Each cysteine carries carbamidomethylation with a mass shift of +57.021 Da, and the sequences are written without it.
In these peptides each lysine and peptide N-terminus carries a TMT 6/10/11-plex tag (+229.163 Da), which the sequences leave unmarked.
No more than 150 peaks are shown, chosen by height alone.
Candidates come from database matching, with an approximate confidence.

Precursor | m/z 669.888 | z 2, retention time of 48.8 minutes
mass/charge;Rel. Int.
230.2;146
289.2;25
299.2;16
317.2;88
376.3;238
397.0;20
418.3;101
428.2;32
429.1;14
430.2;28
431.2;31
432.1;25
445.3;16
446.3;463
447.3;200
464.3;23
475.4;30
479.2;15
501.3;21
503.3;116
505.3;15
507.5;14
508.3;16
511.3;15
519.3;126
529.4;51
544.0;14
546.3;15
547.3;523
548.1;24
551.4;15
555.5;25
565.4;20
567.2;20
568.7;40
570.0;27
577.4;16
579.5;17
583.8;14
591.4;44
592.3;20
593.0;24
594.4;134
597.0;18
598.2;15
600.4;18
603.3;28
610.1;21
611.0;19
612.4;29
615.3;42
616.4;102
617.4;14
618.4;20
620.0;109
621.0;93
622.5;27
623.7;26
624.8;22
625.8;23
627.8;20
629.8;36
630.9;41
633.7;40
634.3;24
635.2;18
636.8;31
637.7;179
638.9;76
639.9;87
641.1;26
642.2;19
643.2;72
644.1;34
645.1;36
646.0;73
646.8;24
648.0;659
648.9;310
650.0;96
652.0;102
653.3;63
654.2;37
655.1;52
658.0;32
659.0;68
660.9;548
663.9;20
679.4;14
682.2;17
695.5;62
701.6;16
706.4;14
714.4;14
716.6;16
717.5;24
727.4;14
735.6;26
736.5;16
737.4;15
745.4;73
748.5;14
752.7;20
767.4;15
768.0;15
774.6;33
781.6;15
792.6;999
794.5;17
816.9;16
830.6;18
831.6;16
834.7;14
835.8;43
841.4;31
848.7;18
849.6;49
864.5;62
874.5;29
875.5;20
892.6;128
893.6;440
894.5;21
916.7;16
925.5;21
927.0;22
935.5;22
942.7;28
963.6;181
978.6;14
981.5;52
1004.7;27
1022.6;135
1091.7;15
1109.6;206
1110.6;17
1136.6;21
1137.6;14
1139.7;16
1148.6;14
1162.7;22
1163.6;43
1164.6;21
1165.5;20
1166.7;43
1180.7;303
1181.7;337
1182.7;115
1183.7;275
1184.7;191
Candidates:
- SETPTFAK	0.99
Elemental formula: C55[13C]8H101N11[15N]2O18 | Matched intensity: 45% | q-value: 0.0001 | Protein: DNA replication factor Cdt1 (CDT1, Q9H211) | Location: 211-218 | Taxon: Homo sapiens | Order not fixed by the main ion series: none
Fragment matches:
a1	289.2
b1	317.2
y1	376.3
a2	418.3
b2-H2O	428.2
b2	446.3
y2	447.3
a3	519.3
b3-H2O	529.4
b3	547.3
y3	594.4
a4	616.4
precursor-H2O^2	660.9
y4	695.5
b5	745.4
y5-H2O	774.6
y5	792.6
a6	864.5
b6-H2O	874.5
b6	892.6
y6	893.6
y6 isotope	894.5
a7	935.5
b7	963.6
y7-H2O	1004.7
y7	1022.6

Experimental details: Source species: Homo sapiens. Experimental condition: run type: fraction series; strain: Jurkat; material: cells; health: T-cell acute lymphoblastic leukemia cell line; time: 4 hours; tmt channels: vehicle (DMSO) x3, ALV1 1 µM, ALV2 1 µM; fraction: 8. Proteins were cut into peptides with trypsin. Spectra from Orbitrap Fusion Lumos, fragmentation method CID. Fragment masses are of low resolution, good to about 0.5 m/z.